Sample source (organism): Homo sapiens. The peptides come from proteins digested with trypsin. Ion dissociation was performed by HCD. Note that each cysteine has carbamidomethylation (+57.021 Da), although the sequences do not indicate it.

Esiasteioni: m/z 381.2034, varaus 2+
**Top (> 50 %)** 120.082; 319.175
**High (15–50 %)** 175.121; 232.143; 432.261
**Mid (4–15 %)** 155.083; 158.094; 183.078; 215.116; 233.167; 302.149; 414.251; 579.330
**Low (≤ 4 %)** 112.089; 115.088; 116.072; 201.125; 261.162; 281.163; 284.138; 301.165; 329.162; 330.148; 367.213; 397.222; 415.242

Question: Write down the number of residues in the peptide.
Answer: Peptide length = 7 residues.

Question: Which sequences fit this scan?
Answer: [Gln->pyro-Glu]-QAFLSGR, 99%

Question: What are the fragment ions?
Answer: Imm-R-NH3 = 112.089; Imm-F = 120.082; a2 = 155.083; y1-NH3 = 158.094; y1 = 175.121; b2 = 183.078; internal LS = 201.125; y2-NH3 = 215.116; y2 = 232.143; internal FL-CO = 233.167; internal FL = 261.162; y5-H2O^2 = 281.163; y3-H2O = 301.165; a3 = 302.149; y3 = 319.175; b3 = 330.148; y4-H2O = 414.251; y4 = 432.261; y5 = 579.330

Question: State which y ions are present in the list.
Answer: y1, y2, y3, y4 and y5.

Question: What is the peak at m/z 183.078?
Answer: The peak at m/z 183.078 is the ion b2, which here means the first 2 residues (QA), charge 1+.

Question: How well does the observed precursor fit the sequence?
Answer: The m/z calculates to 381.2007, so the error is +7.2 ppm.

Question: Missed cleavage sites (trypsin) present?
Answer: No site was missed.